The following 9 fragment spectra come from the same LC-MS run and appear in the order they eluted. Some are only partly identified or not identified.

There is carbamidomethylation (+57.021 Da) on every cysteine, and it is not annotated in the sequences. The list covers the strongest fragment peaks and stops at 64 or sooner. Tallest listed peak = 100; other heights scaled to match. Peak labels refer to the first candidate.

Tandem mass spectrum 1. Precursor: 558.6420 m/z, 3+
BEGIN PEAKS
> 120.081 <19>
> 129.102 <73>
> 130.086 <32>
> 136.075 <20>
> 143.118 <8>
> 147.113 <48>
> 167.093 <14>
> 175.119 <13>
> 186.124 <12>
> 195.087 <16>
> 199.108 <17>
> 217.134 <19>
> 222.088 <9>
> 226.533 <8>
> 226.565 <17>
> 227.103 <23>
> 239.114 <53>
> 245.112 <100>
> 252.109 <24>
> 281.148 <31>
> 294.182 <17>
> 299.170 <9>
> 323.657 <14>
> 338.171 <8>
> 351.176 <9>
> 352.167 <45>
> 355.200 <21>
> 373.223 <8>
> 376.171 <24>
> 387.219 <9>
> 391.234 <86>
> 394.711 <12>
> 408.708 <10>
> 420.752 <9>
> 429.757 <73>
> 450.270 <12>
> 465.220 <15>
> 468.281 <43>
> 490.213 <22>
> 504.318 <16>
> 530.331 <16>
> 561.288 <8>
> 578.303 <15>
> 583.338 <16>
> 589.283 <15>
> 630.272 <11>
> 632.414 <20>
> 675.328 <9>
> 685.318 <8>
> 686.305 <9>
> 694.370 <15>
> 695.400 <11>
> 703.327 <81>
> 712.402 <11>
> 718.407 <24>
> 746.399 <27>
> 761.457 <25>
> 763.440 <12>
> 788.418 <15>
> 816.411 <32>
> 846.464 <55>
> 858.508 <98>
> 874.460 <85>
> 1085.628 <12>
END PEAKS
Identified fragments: 120.081 -> F immonium, 129.102 -> y1-H2O, 130.086 -> y1-NH3, 147.113 -> y1, 199.108 -> PE-CO internal, 227.103 -> PE internal, 239.114 -> b2, 252.109 -> HN internal, 294.182 -> y2, 323.657 -> b6++, 351.176 -> HNV internal, 352.167 -> b7++, 355.200 -> PEK internal, 373.223 -> y3-H2O, 376.171 -> b3, 391.234 -> y3, 408.708 -> b8++, 420.752 -> y7-H2O++, 429.757 -> y7++, 468.281 -> LPEK internal, 490.213 -> b4, 504.318 -> y4, 561.288 -> a5, 589.283 -> b5, 632.414 -> y5, 675.328 -> a7, 685.318 -> b7-H2O, 686.305 -> b7-NH3, 703.327 -> b7, 712.402 -> PEKLPF internal, 718.407 -> y13++, 761.457 -> y6, 788.418 -> a8, 816.411 -> b8, 858.508 -> y7, 1085.628 -> y10
Peptide candidates:
1) THHNVGGLPEKLPFK	99%
Formula: C77H120N22O20

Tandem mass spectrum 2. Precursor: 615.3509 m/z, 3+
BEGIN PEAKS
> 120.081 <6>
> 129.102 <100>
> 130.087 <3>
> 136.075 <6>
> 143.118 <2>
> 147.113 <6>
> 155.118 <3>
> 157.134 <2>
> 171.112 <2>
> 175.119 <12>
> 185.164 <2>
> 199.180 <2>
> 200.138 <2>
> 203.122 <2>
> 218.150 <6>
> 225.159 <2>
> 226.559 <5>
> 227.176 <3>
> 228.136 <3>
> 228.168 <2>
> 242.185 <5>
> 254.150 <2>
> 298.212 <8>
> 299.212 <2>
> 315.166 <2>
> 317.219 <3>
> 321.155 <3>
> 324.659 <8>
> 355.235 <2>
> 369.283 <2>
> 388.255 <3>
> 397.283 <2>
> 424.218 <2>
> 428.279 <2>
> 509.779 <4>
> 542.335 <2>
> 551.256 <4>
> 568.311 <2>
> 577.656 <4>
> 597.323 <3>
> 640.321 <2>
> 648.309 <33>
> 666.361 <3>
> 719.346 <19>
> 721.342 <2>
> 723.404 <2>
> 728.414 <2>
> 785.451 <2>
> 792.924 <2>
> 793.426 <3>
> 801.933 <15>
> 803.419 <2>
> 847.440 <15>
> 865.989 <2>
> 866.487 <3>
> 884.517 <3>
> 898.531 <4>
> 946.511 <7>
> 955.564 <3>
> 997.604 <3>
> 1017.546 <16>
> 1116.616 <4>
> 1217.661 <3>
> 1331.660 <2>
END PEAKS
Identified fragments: 120.081 -> F immonium, 143.118 -> VA-CO internal, 171.112 -> VA internal, 175.119 -> y1, 200.138 -> KA internal, 225.159 -> b2-NH3, 228.136 -> LN internal, 242.185 -> b2, 315.166 -> NTV internal, 324.659 -> y6++, 551.256 -> y5, 577.656 -> y17+++, 648.309 -> y6, 666.361 -> y13++, 719.346 -> y7, 792.924 -> y16-H2O++, 793.426 -> y16-NH3++, 801.933 -> y16++, 847.440 -> y8, 898.531 -> b9, 946.511 -> y9, 997.604 -> b10, 1017.546 -> y10, 1116.616 -> y11, 1217.661 -> y12
Peptide candidates:
1) LKGTLNTVAVKAPGFGDR	99%
Formula: C82H138N24O24

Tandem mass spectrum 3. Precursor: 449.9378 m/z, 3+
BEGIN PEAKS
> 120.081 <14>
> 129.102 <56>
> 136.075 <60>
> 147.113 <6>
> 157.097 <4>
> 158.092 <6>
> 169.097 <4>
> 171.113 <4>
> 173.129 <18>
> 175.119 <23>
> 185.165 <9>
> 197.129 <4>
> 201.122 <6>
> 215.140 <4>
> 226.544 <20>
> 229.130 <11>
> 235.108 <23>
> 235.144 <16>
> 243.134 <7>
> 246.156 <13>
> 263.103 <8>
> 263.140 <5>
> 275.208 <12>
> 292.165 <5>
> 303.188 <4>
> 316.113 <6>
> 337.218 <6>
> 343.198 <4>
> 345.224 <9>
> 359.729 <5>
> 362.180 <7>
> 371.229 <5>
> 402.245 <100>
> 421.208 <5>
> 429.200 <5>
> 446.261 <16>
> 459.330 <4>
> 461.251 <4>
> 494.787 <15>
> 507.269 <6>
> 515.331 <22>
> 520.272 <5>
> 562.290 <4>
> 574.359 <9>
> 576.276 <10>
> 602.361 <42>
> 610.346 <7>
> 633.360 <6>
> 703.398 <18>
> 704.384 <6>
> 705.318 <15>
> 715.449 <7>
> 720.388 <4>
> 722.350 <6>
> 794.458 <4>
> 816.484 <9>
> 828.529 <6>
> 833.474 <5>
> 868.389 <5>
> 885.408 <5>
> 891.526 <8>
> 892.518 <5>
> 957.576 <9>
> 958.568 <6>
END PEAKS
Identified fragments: 129.102 -> GV-CO internal, 136.075 -> Y immonium, 157.097 -> GV internal, 158.092 -> y1-NH3, 171.113 -> LG internal, 173.129 -> LS-CO internal, 175.119 -> y1, 201.122 -> LS internal, 215.140 -> EL-CO internal, 229.130 -> y2-NH3, 235.144 -> a2, 243.134 -> EL internal, 246.156 -> y2, 263.140 -> b2, 292.165 -> YK internal, 345.224 -> y3, 371.229 -> KEL internal, 402.245 -> y4, 421.208 -> YKE internal, 515.331 -> y5, 520.272 -> b4, 602.361 -> y6, 633.360 -> b5, 715.449 -> y7, 828.529 -> y8, 833.474 -> b7, 957.576 -> y9
Peptide candidates:
1) VYKELLSLGVAR	99%
Formula: C62H106N16O17

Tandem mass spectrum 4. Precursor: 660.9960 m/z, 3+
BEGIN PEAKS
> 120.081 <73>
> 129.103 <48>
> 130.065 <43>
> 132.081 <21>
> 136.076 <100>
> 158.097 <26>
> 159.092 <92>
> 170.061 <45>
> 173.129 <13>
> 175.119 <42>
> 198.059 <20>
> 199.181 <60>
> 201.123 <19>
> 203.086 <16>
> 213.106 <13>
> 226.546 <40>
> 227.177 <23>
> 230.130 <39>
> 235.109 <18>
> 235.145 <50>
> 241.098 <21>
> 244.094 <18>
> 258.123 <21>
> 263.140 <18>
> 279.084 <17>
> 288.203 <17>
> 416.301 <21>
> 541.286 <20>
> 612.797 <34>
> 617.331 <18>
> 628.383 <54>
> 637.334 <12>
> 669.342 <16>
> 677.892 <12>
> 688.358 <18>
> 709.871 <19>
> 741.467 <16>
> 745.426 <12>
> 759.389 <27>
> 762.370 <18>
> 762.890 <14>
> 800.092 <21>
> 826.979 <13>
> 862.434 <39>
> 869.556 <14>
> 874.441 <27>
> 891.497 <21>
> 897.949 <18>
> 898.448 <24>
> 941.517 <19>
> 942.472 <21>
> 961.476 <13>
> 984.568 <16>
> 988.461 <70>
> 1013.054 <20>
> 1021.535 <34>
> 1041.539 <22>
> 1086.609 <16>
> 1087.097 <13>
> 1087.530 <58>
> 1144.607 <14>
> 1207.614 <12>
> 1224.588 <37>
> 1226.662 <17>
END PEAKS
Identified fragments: 120.081 -> F immonium, 159.092 -> W immonium, 175.119 -> y1, 230.130 -> a2, 258.123 -> b2, 541.286 -> y5, 612.797 -> y11++, 669.342 -> y12++, 688.358 -> y6, 759.389 -> y7, 762.370 -> y14++, 862.434 -> y16++, 897.949 -> y17++, 898.448 -> y17++ 13C, 988.461 -> y9, 1087.530 -> y10, 1224.588 -> y11
Peptide candidates:
1) WASLADIHVNDAFGTAHR	99%
Formula: C88H129N27O26

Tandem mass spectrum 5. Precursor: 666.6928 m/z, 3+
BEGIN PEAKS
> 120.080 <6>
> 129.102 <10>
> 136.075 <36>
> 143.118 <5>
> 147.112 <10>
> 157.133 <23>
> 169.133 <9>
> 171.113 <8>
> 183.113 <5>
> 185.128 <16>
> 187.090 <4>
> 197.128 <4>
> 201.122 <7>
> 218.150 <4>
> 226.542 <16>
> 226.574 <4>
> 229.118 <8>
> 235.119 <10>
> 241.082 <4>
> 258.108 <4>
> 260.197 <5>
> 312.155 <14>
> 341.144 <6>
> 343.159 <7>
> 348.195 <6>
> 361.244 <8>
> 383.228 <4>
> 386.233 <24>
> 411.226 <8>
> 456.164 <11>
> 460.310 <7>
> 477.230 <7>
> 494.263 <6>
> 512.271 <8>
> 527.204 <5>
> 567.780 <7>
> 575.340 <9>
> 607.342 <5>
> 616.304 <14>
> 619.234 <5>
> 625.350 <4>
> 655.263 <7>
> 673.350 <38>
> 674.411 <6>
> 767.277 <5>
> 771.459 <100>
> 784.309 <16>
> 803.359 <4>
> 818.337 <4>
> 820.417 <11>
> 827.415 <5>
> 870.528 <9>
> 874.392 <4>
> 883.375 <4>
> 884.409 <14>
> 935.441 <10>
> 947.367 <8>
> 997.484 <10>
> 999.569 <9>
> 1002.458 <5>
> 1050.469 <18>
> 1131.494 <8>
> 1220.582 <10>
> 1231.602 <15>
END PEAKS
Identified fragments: 136.075 -> Y immonium, 201.122 -> a2, 229.118 -> b2, 343.159 -> b3, 567.780 -> y10++, 616.304 -> y11++, 884.409 -> y8, 997.484 -> y9, 1231.602 -> y11
Peptide candidates:
1) LDNVVLLPHIGSATYETR	90%
Formula: C89H144N24O28
Likely also present: LGLDDFPVSGDAK, charge 2, m/z 667.33; its peaks: 147.112 -> y1, 171.113 -> b2, 218.150 -> y2, 477.230 -> y5, 673.350 -> y7, 820.417 -> y8, 935.441 -> y9, 1050.469 -> y10, 1220.582 -> y12

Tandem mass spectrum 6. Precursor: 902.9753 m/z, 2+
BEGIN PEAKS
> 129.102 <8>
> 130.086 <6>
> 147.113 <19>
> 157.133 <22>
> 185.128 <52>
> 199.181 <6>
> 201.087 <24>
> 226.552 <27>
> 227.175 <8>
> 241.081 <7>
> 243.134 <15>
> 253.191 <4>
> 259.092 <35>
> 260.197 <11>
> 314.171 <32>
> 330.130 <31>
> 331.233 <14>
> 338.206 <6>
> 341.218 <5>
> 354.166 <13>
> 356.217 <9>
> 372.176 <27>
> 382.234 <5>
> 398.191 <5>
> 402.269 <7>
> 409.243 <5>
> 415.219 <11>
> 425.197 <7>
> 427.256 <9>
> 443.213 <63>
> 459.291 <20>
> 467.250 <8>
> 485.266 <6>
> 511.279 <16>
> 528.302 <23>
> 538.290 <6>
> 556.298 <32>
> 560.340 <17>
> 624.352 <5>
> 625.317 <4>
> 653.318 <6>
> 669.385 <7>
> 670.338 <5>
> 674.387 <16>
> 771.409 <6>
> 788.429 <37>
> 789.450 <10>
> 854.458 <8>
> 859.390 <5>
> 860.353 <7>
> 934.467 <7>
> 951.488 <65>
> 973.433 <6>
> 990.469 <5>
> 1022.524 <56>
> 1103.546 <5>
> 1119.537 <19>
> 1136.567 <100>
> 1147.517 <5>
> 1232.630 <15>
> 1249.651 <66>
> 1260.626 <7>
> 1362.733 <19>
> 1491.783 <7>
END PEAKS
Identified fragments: 129.102 -> y1-H2O, 130.086 -> y1-NH3, 147.113 -> y1, 157.133 -> a2, 185.128 -> b2, 199.181 -> LL-CO internal, 201.087 -> AE internal, 227.175 -> LL internal, 241.081 -> EE-H2O internal, 243.134 -> EL internal, 259.092 -> EE internal, 260.197 -> y2, 314.171 -> b3, 330.130 -> AEE internal, 331.233 -> y3, 338.206 -> ELL-H2O internal, 341.218 -> LLN internal, 354.166 -> EEL-H2O internal, 356.217 -> ELL internal, 372.176 -> EEL internal, 402.269 -> y4, 415.219 -> a4, 443.213 -> b4, 459.291 -> y5, 528.302 -> a5, 538.290 -> b5-H2O, 556.298 -> b5, 560.340 -> y6, 669.385 -> b6, 674.387 -> y7, 788.429 -> y8, 854.458 -> b8, 934.467 -> y9-NH3, 951.488 -> y9, 1022.524 -> y10, 1119.537 -> y11-NH3, 1136.567 -> y11, 1232.630 -> y12-NH3, 1249.651 -> y12, 1362.733 -> y13, 1491.783 -> y14
Peptide candidates:
1) LAEELLNAYNNTGAAIK	99%
Formula: C79H129N21O27

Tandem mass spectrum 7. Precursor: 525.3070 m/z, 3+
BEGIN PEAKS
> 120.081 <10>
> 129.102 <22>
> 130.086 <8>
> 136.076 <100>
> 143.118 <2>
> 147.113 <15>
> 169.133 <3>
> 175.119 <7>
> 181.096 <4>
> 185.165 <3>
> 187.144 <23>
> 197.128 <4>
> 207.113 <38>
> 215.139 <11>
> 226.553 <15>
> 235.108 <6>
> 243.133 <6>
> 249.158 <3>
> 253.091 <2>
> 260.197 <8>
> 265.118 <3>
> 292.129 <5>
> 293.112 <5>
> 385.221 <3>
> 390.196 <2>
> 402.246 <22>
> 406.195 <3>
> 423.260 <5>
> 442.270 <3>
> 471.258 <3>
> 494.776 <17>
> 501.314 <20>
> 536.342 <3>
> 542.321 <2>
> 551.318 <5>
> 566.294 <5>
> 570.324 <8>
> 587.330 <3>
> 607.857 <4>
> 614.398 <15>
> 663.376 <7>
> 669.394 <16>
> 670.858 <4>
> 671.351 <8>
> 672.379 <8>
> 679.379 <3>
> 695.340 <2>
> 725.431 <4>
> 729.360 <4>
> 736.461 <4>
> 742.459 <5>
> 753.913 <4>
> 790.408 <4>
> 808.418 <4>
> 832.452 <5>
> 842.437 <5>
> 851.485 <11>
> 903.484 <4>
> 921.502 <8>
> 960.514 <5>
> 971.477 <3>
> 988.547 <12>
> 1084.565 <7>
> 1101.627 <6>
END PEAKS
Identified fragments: 136.076 -> Y immonium, 175.119 -> y1, 385.221 -> y4-NH3, 402.246 -> y4, 471.258 -> b5, 501.314 -> y5, 570.324 -> b6, 614.398 -> y6, 669.394 -> b7, 725.431 -> y7-NH3, 742.459 -> y7, 832.452 -> b8, 960.514 -> b9
Peptide candidates:
1) GAVKDVVYQLVGGLR	99%
Formula: C71H120N20O20

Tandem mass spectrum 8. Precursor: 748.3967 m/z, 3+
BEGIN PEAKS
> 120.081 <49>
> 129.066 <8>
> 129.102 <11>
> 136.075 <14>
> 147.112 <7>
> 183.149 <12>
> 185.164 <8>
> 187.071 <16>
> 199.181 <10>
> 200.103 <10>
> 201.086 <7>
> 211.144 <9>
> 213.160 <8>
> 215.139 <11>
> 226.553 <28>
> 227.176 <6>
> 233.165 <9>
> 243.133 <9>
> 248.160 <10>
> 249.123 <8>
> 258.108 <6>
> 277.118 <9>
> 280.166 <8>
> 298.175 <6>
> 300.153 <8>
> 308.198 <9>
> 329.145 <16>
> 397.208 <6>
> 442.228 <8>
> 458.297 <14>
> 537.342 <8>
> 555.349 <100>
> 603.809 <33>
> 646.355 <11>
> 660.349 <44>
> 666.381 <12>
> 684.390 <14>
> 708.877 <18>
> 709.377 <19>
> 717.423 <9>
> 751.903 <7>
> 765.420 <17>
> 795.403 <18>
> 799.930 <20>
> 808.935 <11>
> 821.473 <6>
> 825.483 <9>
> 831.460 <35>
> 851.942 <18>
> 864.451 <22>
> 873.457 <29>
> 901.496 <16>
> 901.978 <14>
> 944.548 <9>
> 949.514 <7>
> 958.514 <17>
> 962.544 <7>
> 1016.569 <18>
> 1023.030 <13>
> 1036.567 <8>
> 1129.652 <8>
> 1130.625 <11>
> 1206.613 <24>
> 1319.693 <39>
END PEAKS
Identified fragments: 129.066 -> b2, 200.103 -> b3, 329.145 -> b4, 442.228 -> b5, 717.423 -> y6, 795.403 -> y14++, 851.942 -> y15++, 949.514 -> y17-NH3++, 1016.569 -> y9, 1129.652 -> y10
Peptide candidates:
1) AGAEIVLSDEEIDAIKDVLSR	90%
Formula: C96H163N25O36

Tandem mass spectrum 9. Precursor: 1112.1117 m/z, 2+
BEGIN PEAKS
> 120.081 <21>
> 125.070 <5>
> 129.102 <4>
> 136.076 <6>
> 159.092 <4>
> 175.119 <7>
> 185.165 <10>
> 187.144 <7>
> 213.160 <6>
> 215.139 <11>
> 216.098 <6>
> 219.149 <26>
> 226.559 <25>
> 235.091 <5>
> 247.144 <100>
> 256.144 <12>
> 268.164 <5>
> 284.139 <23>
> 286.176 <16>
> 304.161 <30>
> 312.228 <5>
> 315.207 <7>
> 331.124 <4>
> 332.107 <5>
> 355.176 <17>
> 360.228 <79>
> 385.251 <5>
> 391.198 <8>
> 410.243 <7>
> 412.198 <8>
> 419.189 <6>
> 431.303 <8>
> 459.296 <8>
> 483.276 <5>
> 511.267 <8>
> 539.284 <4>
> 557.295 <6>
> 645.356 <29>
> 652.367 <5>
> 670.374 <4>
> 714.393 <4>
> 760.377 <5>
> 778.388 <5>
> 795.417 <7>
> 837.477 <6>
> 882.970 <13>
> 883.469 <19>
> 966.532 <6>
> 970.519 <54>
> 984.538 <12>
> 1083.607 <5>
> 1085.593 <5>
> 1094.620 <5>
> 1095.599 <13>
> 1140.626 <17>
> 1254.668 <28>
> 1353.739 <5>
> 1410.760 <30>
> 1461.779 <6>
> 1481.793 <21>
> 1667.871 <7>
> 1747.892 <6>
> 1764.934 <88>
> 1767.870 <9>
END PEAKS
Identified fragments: 120.081 -> F immonium, 159.092 -> W immonium, 175.119 -> y1, 185.165 -> VL-CO internal, 213.160 -> VL internal, 219.149 -> a2, 247.144 -> b2, 256.144 -> PW-CO internal, 268.164 -> GLP internal, 284.139 -> PW internal, 304.161 -> y2, 312.228 -> VLV internal, 355.176 -> PWA internal, 360.228 -> b3, 412.198 -> PWAG internal, 419.189 -> y3, 431.303 -> a4, 459.296 -> b4, 511.267 -> PWAGV internal, 645.356 -> y5, 760.377 -> y6, 882.970 -> y16++, 883.469 -> y16++ 13C, 970.519 -> y8, 1083.607 -> b10, 1140.626 -> b11, 1254.668 -> y11, 1353.739 -> y12, 1410.760 -> y13, 1481.793 -> y14, 1667.871 -> y15, 1747.892 -> y16-NH3, 1764.934 -> y16
Peptide candidates:
1) FVLVPWAGVNGLPIDLLDER	50%
2) FVLVPWAGVNGLPLDLLDER	50%
Mass alone cannot separate the I and L versions.

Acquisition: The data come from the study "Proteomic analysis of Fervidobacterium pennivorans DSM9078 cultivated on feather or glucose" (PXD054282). Sampled organism(s): Fervidobacterium pennivorans DSM 9078. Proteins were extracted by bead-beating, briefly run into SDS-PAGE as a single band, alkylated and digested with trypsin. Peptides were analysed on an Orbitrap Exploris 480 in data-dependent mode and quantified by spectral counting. Experimental condition: strain: DSM 9078; genome: CP003260. Protein cleavage by trypsin. Measurements were performed with Orbitrap Exploris 480 as the instrument.